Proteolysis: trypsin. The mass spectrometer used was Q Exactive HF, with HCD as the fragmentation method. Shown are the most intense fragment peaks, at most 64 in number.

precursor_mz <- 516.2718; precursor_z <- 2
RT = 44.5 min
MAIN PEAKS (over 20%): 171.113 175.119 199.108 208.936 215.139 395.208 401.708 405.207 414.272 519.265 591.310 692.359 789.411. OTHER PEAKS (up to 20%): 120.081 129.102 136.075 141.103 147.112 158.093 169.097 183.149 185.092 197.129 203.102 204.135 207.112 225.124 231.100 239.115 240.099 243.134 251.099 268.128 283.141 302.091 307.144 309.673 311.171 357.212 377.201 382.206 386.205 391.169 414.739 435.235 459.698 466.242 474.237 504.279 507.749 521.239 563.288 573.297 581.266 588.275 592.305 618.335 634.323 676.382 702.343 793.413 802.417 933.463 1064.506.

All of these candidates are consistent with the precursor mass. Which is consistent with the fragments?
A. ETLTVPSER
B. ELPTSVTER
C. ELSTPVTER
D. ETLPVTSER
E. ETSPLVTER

Choose B, ELPTSVTER. b and y ions matched in the spectrum: 2 for A, 8 for B, 6 for C, 3 for D and 4 for E.

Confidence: near certain, 99%
Ions assigned: 175.12: y1, 405.21: y3, 504.28: y4, 591.31: y5, 692.36: y6, 789.41: y7, 395.21: y7(2+), 243.13: b2, 158.09: y1-NH3, 573.30: y5-H2O, 386.21: y7-H2O(2+), 225.12: b2-H2O, 215.14: a2, 171.11: int. PT-CO, 199.11: int. PT, 203.10: int. TE-CO, 231.10: int. TE